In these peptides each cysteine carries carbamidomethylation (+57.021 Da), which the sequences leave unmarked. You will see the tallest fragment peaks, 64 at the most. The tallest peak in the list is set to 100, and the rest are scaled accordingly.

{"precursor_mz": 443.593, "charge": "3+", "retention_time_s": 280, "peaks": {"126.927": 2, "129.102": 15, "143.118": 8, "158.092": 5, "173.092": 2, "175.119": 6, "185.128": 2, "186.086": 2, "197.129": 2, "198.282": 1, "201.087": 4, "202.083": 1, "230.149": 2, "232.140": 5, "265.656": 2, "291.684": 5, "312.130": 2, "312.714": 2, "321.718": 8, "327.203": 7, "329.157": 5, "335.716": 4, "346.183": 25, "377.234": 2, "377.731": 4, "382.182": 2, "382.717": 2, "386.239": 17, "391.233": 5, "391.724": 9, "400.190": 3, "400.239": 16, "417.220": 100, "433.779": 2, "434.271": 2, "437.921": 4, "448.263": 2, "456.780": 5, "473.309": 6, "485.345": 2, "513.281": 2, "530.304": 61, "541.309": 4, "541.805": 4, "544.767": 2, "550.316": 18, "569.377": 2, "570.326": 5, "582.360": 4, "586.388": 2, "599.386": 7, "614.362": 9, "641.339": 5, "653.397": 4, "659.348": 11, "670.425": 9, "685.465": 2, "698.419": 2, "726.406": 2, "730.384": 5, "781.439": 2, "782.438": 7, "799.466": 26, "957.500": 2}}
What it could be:
  TKK[+14.0157]LNAEIANGR - 0.45
  TKK[+14.0157]LNAELANGR - 0.45
These differ only by I and L, which have the same mass.
Precursor neutral mass: 1327.757 Da
Peaks accounted for under the best match: y1-NH3 (158.092) | internal-AE-CO (173.092) | y1 (175.119) | internal-IA (185.128) | internal-NA (186.086) | internal-AE (201.087) | b2 (230.149) | y2 (232.140) | y5 2+ (265.656) | b5-NH3 2+ (291.684) | b6-NH3 2+ (327.203) | y3-NH3 (329.157) | b6 2+ (335.716) | y3 (346.183) | b7-H2O 2+ (391.233) | b7-NH3 2+ (391.724) | y4-NH3 (400.190) | b7 2+ (400.239) | y4 (417.220) | prec-NH3 3+ (437.921) | b8-NH3 2+ (448.263) | b8 2+ (456.780) | b4 (485.345) | y5-NH3 (513.281) | y5 (530.304) | y10-H2O 2+ (541.309) | y10-NH3 2+ (541.805) | y10 2+ (550.316) | b5-NH3 (582.360) | b5 (599.386) | y11 2+ (614.362) | y6-H2O (641.339) | b6-NH3 (653.397) | y6 (659.348) | b6 (670.425) | y7 (730.384) | b7-NH3 (782.438) | b7 (799.466) | y9 (957.500)

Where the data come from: Proteolysis was carried out with trypsin. Precursor fragmentation: HCD.